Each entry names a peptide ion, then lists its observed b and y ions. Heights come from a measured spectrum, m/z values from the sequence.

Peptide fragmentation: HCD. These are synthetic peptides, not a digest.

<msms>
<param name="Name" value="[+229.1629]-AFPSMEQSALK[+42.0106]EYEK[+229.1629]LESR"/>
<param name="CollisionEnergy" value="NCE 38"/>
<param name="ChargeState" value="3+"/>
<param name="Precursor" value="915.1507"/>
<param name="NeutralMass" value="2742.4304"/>
<mz>175.119 262.151 301.207 391.194 431.271 448.276 495.793 504.278 577.324 632.361 641.846 726.898 763.401 783.440 818.959 861.536 862.475 892.444 926.504 990.578 991.026 1020.502 1056.546 1100.062 1107.534 1120.587 1148.588 1153.641 1177.129 1178.571 1222.122 1241.651 1282.684 1285.167 1291.655 1452.790 1461.761 1565.874 1590.803 1636.911 1723.943</mz>
<i>21 70 100 9 21 92 2 11 17 24 5 12 27 10 8 11 9 33 11 7 5 8 2 6 7 3 37 13 2 11 13 6 17 7 9 13 2 6 2 3 4</i>
<ion>"y(1)" "y(2)" "b(1)" "y(3)" "y(5)++" "b(2)" "y(6)++" "y(4)" "y(7)++" "b(4)" "y(8)++" "y(9)++" "b(5)" "y(10)++" "y(11)++" "y(5)" "y(12)++" "b(6)" "y(13)++" "y(6)" "y(14)++" "b(7)" "y(15)++" "y(16)++" "b(8)" "b(15)++" "y(17)++" "y(7)" "b(16)++" "b(9)" "y(18)++" "b(17)++" "y(8)" "b(18)++" "b(10)" "y(9)" "b(11)" "y(10)" "b(12)" "y(11)" "y(12)"</ion>
</msms>

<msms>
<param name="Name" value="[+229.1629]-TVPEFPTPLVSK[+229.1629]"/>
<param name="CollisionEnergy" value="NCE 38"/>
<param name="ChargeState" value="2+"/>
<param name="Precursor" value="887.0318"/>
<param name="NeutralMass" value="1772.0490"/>
<mz>331.218 376.276 430.286 463.308 562.376 656.382 672.392 675.460 772.513 803.450 873.561 970.613 1001.551 1117.682 1211.687 1246.724 1310.756 1343.777 1442.846</mz>
<i>100 25 91 35 21 33 3 4 63 21 7 38 8 12 3 2 3 31 2</i>
<ion>"b(1)" "y(1)" "b(2)" "y(2)" "y(3)" "b(4)" "y(10)++" "y(4)" "y(5)" "b(5)" "y(6)" "y(7)" "b(7)" "y(8)" "b(9)" "y(9)" "b(10)" "y(10)" "y(11)"</ion>
</msms>

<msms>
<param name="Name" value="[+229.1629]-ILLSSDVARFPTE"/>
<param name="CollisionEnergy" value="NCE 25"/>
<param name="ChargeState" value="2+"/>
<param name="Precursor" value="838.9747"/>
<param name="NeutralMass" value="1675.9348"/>
<mz>343.254 346.161 456.338 493.229 569.422 592.864 649.330 656.454 666.398 720.367 765.448 819.436 858.513 934.463 957.582 1021.495 1108.527 1221.611 1331.788 1334.695</mz>
<i>72 36 46 21 48 37 12 15 45 13 26 96 100 5 11 9 32 14 5 27</i>
<ion>"b(1)" "y(3)" "b(2)" "y(4)" "b(3)" "b(9)++" "y(5)" "b(4)" "b(10)++" "y(6)" "b(12)++" "y(7)" "b(6)" "y(8)" "b(7)" "y(9)" "y(10)" "y(11)" "b(10)" "y(12)"</ion>
</msms>

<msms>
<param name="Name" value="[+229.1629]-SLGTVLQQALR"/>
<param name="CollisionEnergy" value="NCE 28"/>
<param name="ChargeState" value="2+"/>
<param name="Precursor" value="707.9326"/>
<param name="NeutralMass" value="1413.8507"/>
<mz>175.119 317.202 359.240 430.286 487.308 588.355 615.357 687.424 728.441 800.508 928.557 985.579 1056.625 1098.663 1127.662 1240.746</mz>
<i>99 72 17 82 48 35 31 100 40 56 69 95 21 66 42 55</i>
<ion>"y(1)" "b(1)" "y(3)" "b(2)" "b(3)" "b(4)" "y(5)" "b(5)" "y(6)" "b(6)" "y(8)" "y(9)" "b(8)" "y(10)" "b(9)" "b(10)"</ion>
</msms>

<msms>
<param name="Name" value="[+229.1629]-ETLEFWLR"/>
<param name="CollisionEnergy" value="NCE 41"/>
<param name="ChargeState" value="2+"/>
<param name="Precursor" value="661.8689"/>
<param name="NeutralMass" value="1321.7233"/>
<mz>175.119 288.203 359.213 460.260 474.282 573.345 621.351 702.387 750.393 849.456 863.477 964.525 1035.535</mz>
<i>78 8 23 27 8 30 29 100 7 52 7 18 6</i>
<ion>"y(1)" "y(2)" "b(1)" "b(2)" "y(3)" "b(3)" "y(4)" "b(4)" "y(5)" "b(5)" "y(6)" "y(7)" "b(6)"</ion>
</msms>

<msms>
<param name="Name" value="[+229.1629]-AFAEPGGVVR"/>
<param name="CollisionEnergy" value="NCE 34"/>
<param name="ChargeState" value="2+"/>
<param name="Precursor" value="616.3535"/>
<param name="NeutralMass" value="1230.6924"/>
<mz>175.119 274.187 301.207 373.256 430.277 448.276 487.299 519.313 584.352 648.355 713.394 784.431 802.430 859.451 931.500 958.520 1057.588</mz>
<i>78 4 55 1 2 23 2 24 100 82 7 10 2 14 14 8 5</i>
<ion>"y(1)" "y(2)" "b(1)" "y(3)" "y(4)" "b(2)" "y(5)" "b(3)" "y(6)" "b(4)" "y(7)" "y(8)" "b(6)" "b(7)" "y(9)" "b(8)" "b(9)"</ion>
</msms>

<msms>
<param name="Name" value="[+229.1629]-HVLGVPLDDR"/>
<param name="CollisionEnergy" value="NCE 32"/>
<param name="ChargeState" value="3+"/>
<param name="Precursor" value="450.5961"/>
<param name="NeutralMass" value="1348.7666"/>
<mz>175.119 184.118 233.652 290.146 290.194 308.158 318.705 367.229 405.173 466.298 518.257 579.382 615.310 636.403 714.378 735.471 771.400 884.484</mz>
<i>28 4 7 59 5 53 38 88 23 58 30 21 100 84 2 16 18 2</i>
<ion>"y(1)" "b(1)++" "b(2)++" "y(2)" "b(3)++" "y(5)++" "b(4)++" "b(1)" "y(3)" "b(2)" "y(4)" "b(3)" "y(5)" "b(4)" "y(6)" "b(5)" "y(7)" "y(8)"</ion>
</msms>

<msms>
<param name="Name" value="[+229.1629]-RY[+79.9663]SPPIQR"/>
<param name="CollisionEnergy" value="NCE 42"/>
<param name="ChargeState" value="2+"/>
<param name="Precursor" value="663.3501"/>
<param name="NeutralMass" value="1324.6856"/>
<mz>175.119 303.178 386.271 407.197 455.723 512.265 513.314 576.294 610.367 697.399 716.333 940.429 1023.523</mz>
<i>100 21 17 9 17 5 10 18 32 13 10 11 12</i>
<ion>"y(1)" "y(2)" "b(1)" "b(4)++" "b(5)++" "b(6)++" "y(4)" "b(7)++" "y(5)" "y(6)" "b(3)" "y(7)" "b(6)"</ion>
</msms>

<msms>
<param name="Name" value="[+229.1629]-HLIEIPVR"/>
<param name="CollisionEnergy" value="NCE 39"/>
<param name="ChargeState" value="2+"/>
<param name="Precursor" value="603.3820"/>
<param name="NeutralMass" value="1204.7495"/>
<mz>175.119 274.187 361.724 367.229 371.240 418.266 480.313 484.324 593.397 613.367 722.440 726.451 835.524 839.535</mz>
<i>87 3 23 74 26 4 53 75 28 18 100 33 36 52</i>
<ion>"y(1)" "y(2)" "b(4)++" "b(1)" "y(3)" "b(5)++" "b(2)" "y(4)" "b(3)" "y(5)" "b(4)" "y(6)" "b(5)" "y(7)"</ion>
</msms>